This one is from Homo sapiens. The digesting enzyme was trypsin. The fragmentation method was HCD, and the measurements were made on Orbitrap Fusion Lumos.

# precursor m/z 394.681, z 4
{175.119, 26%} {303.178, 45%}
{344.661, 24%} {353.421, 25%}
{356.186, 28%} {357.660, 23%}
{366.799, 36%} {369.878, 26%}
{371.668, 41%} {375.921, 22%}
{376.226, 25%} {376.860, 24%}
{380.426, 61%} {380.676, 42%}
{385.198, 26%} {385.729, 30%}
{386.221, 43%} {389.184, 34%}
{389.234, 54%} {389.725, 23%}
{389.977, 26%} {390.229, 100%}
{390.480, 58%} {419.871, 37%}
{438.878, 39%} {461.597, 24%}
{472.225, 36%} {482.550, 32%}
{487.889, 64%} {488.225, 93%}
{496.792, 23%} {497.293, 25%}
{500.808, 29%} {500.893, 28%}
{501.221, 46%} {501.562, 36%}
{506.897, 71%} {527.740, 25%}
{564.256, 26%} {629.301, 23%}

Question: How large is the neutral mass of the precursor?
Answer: 1574.695 Da; that is (m/z − 1.00728) times 4.

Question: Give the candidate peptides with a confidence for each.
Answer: {"C[Carbamidomethyl]TK[GG]EEHLC[Carbamidomethyl]TQR": "99%"}

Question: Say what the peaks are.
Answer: y1 at 175.119, y2 at 303.178, y4 at 564.256, y7^2 at 472.225, y9^3 at 438.878, y8-H2O^2 at 527.740

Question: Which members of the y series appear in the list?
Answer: y1, y2, y4, y7 and y9.